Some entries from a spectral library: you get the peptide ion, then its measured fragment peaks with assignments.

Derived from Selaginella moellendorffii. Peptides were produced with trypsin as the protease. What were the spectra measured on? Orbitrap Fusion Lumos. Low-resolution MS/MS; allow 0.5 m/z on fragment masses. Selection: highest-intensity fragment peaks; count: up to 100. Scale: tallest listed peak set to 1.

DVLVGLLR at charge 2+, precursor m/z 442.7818
169.3  0.02
185.1  0.03
186.1  0.03
187.1  0.21 a2
197.2  0.02 b2-H2O
215.2  0.24 b2
237.2  0.02
239.2  0.04
270.3  0.03
271.3  0.03
281.9  0.03
283.3  0.03
285.3  0.02
288.2  0.06 y2
293.1  0.04
295.3  0.07
302.5  0.04
307.2  0.02
309.9  0.02
311.5  0.03
313.3  0.03
322.4  0.05
328.2  0.32 b3
329.0  0.09
331.7  0.03
334.9  0.03
335.8  0.13 y6(2+)
337.3  0.06
340.7  0.03
343.2  0.04
344.8  0.02
346.2  0.02
355.6  0.02
356.3  0.06
359.4  0.02
369.3  0.03
374.8  0.03
376.3  0.03
380.4  0.03
383.1  0.04
384.1  0.04
385.4  0.12 y7(2+)
392.8  0.06
396.2  0.05
399.6  0.04
400.5  0.02
401.4  0.03 y3
407.3  0.12
409.2  0.04
410.2  0.02
412.7  0.03
417.6  0.05
419.8  0.03
422.2  0.04
424.2  0.24
425.3  0.45
426.3  0.05
427.3  0.70 b4
428.5  0.14 b4+i
429.3  0.02
430.6  0.08
433.7  0.29 p-H2O(2+)
434.5  0.11
435.3  0.05
436.5  0.03
437.6  0.02
457.7  0.02
458.4  0.81 y4
459.4  0.19 y4+i
461.4  0.03
462.8  0.02
484.6  0.03
503.7  0.03
520.9  0.05
528.6  0.03
535.8  0.05
541.6  0.03
542.5  0.02
557.6  0.53 y5
558.6  0.19 y5+i
572.6  0.02
593.6  0.02
594.2  0.03
597.5  0.17 b6
620.6  0.04
624.8  0.10
651.5  0.02
656.5  0.02
657.8  0.03
669.6  0.03
670.6  1.00 y6
671.6  0.29 y6+i
672.4  0.08
679.4  0.04
686.8  0.06
702.4  0.02
710.7  0.05
711.5  0.02
738.4  0.02
791.8  0.02
Match probability: 0.99

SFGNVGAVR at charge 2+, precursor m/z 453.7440
175.3  0.02 y1
207.1  0.24 a2
208.2  0.02
227.2  0.01
235.2  0.16 b2
236.1  0.02
249.1  0.02
251.3  0.01
274.3  0.05
277.2  0.02
278.2  0.02
292.3  0.03 b3
301.3  0.02
336.7  0.02
345.3  0.06 y3
361.3  0.02
365.4  0.04
366.2  0.02
375.4  0.02
378.5  0.03
379.4  0.02
388.4  0.01
389.3  0.04 b4-NH3
390.3  0.02
402.4  0.62 y4
403.3  0.11 y4+i
406.3  0.09 b4
407.3  0.02 b4+i
410.5  0.06
423.0  0.02
427.1  0.02
428.0  0.01
431.5  0.01
435.1  0.01
436.2  0.04
436.9  0.01
441.3  0.03
442.2  0.02
443.2  0.02
444.2  0.13
445.1  0.37 p-H2O(2+)
445.8  0.05
446.9  0.02
447.7  0.10
460.3  0.02
461.4  0.01
470.3  0.03
476.6  0.04
477.4  0.04
478.4  0.02
487.4  0.06 b5-H2O
488.3  0.17 b5-NH3
489.3  0.04 b5-NH3+i
492.0  0.03
501.4  0.14 y5
502.4  0.04 y5+i
504.4  0.01
505.3  0.25 b5
506.4  0.07 b5+i
522.7  0.01
523.5  0.01
532.1  0.05
533.0  0.01
541.1  0.08
542.0  0.02
543.5  0.01
545.4  0.02 b6-NH3
547.7  0.02
548.6  0.02
562.4  0.02
578.5  0.01
579.5  0.02
588.4  0.02
595.1  0.06
596.0  0.01
601.5  0.02
605.6  0.02
612.5  0.01
615.5  0.09 y6
616.4  0.07
617.4  0.02
627.6  0.02
628.5  0.02
629.5  0.02
633.4  0.01
655.6  0.02
656.6  0.01
662.5  0.01
663.5  0.01
671.7  0.02
672.5  1.00 y7
673.5  0.38 y7+i
677.5  0.03
678.5  0.06
679.5  0.02
715.5  0.04 b8-NH3
716.5  0.01 b8-NH3+i
720.7  0.01
732.5  0.03 b8
733.4  0.02 b8+i
Match probability: 0.99

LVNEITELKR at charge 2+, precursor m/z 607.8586
276.2  0.06
318.3  0.04
357.3  0.07
416.5  0.05 y3
426.3  0.05
427.4  0.03
456.3  0.10 b4
464.4  0.05
469.5  0.05
472.3  0.05
484.0  0.03
493.2  0.06
496.2  0.09
498.5  0.04
502.1  0.52 y8(2+)
505.2  0.04
506.2  0.05
508.1  0.10
513.8  0.22
514.4  0.34
517.4  0.04
529.3  0.10
530.4  0.06
535.4  0.08
537.4  0.03
541.5  0.06
545.5  0.10 y4
546.5  0.04 y4+i
548.6  0.05
551.6  0.19 y9(2+) or b5-H2O
555.3  0.04
556.8  0.04
557.6  0.05
564.9  0.04
576.9  0.08
577.6  0.09
580.4  0.04
581.3  0.08
582.2  0.05
585.6  0.14
586.4  0.09
587.5  0.04
588.4  0.07
589.3  0.10
590.1  0.18
591.0  0.12
592.3  0.04
593.4  0.11
594.4  0.09
595.3  0.10
596.3  0.14
597.2  0.08
598.3  0.52
599.2  1.00 p-H2O(2+)
600.0  0.14
601.0  0.03
645.5  0.06
646.5  0.31 y5
647.6  0.09 y5+i
650.3  0.04
668.4  0.04
669.6  0.03
671.3  0.03
680.5  0.17
681.4  0.08
682.5  0.03
686.4  0.05
692.9  0.03
702.6  0.19
711.9  0.04
729.6  0.07
730.7  0.04
733.6  0.04
743.6  0.08
751.6  0.26
752.7  0.08
759.6  0.18 y6
760.6  0.07 y6+i
767.9  0.04
818.9  0.03
826.5  0.03
851.6  0.20
852.6  0.09
862.9  0.04
872.7  0.04
879.7  0.21
880.7  0.08
888.7  0.09 y7
889.8  0.05 y7+i
912.7  0.03 b8
916.8  0.04
956.7  0.04
969.7  0.04
971.8  0.14
972.8  0.06
1002.8  0.30 y8
1003.8  0.14 y8+i
1026.7  0.09
1027.7  0.06
1068.8  0.05
Match probability: 0.99